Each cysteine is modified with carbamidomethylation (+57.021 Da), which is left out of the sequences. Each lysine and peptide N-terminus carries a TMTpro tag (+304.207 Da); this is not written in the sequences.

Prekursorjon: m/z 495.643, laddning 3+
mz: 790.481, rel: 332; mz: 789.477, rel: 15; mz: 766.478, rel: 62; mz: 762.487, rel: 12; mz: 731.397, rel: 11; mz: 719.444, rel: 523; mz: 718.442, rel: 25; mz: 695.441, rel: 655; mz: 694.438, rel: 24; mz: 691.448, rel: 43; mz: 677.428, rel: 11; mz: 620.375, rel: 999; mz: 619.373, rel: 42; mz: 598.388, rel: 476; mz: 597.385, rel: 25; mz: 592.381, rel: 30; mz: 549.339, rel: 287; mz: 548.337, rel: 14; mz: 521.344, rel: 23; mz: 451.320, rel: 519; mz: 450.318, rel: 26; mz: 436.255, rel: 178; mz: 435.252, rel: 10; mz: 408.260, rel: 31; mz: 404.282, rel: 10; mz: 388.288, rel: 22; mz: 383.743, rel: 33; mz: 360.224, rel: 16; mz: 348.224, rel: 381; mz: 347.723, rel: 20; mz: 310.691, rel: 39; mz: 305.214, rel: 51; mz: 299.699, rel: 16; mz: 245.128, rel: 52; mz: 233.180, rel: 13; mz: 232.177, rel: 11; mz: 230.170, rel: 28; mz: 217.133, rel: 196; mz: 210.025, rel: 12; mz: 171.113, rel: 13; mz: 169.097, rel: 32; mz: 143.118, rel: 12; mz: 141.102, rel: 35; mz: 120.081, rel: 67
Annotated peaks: 620.375 = b3, 695.441 = y3, 719.444 = b4, 451.320 = y1, 598.388 = y2, 348.224 = y3^2, 790.481 = b5, 549.339 = b2, 217.133 = internal PF-28, 436.255 = b1, 120.081 = imm F, 766.478 = y4, 245.128 = internal PF, 305.214 = tag ion, 691.448 = a4, 141.102 = internal AP-28, 383.743 = y4^2, 169.097 = internal AP, 408.260 = a1, 592.381 = a3, 521.344 = a2, 299.699 = y2^2, 171.113 = internal AV, 762.487 = a5, 143.118 = internal AV-28, 677.428 = y3-18
Proposed peptide: MIAVAPFK 99%
PTMs: only the fixed ones; Calculated monoisotopic mass: 1483.9082 Da; Explained intensity: 93%; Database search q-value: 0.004; From protein: Glutathione S-transferase A4 (Gsta4, P24472); Location: 105-112; Taxon: Mus musculus

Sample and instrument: Taxon: Mus musculus. The sample: extract: streptavidin-enriched biotinylated proteins; fraction: fraction 11. Peptides were produced with trypsin as the protease. Fragmentation used: HCD.